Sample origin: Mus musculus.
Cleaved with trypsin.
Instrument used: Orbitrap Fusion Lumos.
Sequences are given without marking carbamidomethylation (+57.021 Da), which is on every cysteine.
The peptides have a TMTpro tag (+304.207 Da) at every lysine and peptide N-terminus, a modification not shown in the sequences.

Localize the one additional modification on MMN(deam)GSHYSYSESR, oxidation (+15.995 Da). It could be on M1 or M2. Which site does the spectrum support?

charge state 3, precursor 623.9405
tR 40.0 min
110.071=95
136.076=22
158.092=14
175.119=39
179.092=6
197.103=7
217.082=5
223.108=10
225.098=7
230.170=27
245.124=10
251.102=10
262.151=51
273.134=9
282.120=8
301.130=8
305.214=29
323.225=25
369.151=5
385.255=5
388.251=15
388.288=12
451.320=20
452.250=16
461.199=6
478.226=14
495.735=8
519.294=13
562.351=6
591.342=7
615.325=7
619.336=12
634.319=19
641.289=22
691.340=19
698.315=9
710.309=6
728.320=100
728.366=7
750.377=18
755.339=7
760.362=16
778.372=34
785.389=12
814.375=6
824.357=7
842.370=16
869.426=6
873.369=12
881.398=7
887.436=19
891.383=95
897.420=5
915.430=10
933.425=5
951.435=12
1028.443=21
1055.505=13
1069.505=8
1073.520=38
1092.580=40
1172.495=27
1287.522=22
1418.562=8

Checked against b1 at 452.250 and y12 at 1418.562: M1 fits, no fit for M2. The peptide is M(ox)MN(deam)GSHYSYSESR, with the modification on M1.

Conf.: confident
Peak assignments:
* 175.119 = y1
* 262.151 = y2
* 478.226 = y4
* 641.289 = y5
* 728.320 = y6
* 891.383 = y7
* 1028.443 = y8
* 1172.495 = y10
* 1287.522 = y11
* 1418.562 = y12
* 452.250 = b1
* 698.315 = b3
* 755.339 = b4
* 842.370 = b5
* 158.092 = y1-NH3
* 245.124 = y2-NH3
* 461.199 = y4-NH3
* 710.309 = y6-H2O
* 873.369 = y7-H2O
* 519.294 = b2-CH4SO
* 634.319 = b3-CH4SO
* 691.340 = b4-CH4SO
* 778.372 = b5-CH4SO
* 824.357 = b5-H2O
* 915.430 = b6-CH4SO
* 814.375 = a5
* 197.103 = SH-CO internal
* 217.082 = SE internal
* 223.108 = YS-CO internal
* 225.098 = SH internal
* 251.102 = YS internal
* 273.134 = HY-CO internal
* 282.120 = GSH internal
* 301.130 = HY internal
* 110.071 = imm H
* 136.076 = imm Y
* 305.214 = intact tag